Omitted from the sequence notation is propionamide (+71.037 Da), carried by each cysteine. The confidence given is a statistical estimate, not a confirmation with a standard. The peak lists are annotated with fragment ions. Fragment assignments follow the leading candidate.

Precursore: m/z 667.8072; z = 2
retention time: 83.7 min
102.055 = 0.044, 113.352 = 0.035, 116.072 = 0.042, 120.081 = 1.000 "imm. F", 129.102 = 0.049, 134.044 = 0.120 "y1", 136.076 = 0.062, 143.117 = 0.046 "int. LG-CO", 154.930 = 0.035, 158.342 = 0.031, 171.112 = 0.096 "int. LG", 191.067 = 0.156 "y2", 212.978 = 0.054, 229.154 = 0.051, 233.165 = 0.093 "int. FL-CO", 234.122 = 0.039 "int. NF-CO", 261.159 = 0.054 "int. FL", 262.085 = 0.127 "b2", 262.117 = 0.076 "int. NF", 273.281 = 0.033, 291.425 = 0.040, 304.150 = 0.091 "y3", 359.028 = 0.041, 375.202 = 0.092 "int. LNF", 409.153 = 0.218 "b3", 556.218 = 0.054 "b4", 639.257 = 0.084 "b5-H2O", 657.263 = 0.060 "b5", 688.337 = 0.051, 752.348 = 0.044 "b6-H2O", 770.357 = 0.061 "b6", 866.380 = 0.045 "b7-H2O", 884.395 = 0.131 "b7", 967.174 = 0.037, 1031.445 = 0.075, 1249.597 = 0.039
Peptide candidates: {"M(+15.99)NFFTLNFLGD": "99%"}
Chemical formula: C62H87N13O18S
Theoretical neutral mass: 1333.6013 Da
Explained intensity: 79%
Bond coverage: 9 of 10
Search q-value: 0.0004
Neutral mass: 1333.600 Da
Termini: one end was not made by the enzyme

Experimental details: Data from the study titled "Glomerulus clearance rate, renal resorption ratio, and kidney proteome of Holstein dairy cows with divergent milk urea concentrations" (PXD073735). In terms of species, the sample is from Bos taurus. Recorded for this sample: strain: German Holstein; material: kidney cortex and medulla; medium: total mixed ration, 15% crude protein. Proteolytic enzyme: trypsin. Acquired on Q Exactive HF.